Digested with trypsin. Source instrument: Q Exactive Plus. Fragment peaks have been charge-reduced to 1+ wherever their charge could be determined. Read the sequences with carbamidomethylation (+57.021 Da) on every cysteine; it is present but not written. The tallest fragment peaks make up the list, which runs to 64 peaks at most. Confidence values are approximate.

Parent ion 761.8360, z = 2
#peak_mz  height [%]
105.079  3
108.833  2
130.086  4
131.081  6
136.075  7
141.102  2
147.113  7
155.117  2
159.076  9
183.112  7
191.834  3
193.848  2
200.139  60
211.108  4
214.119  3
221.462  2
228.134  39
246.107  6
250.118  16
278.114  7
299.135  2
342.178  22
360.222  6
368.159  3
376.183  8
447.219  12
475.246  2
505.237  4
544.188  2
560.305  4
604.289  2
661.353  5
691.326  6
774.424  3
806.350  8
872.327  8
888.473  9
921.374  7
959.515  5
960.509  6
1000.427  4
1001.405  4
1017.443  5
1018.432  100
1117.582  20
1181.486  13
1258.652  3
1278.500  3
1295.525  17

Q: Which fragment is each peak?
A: 147.113 = y1 +K, 360.222 = y3 +NV, 475.246 = y4 +D, 604.289 = y5 +E, 691.326 = y6 +S, 806.350 = y7 +D, 921.374 = y8 +N[+0.9840], 1018.432 = y9 +P, 1181.486 = y10 +Y, 1295.525 = y11 +N, 228.134 = b2 +NI, 342.178 = b3 +N, 505.237 = b4 +Y, 130.086 = y1-NH3, 1000.427 = y9-H2O, 1001.405 = y9-NH3, 1278.500 = y11-NH3, 211.108 = b2-NH3, 200.139 = a2, 214.119 = int. NV, 250.118 = int. NY-CO, 278.114 = int. NY, 544.188 = int. PN[+0.9840]DSE, 136.075 = imm(Y)

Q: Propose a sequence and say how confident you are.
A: NINYPN[+0.9840]DSEDNVK
Conf.: very high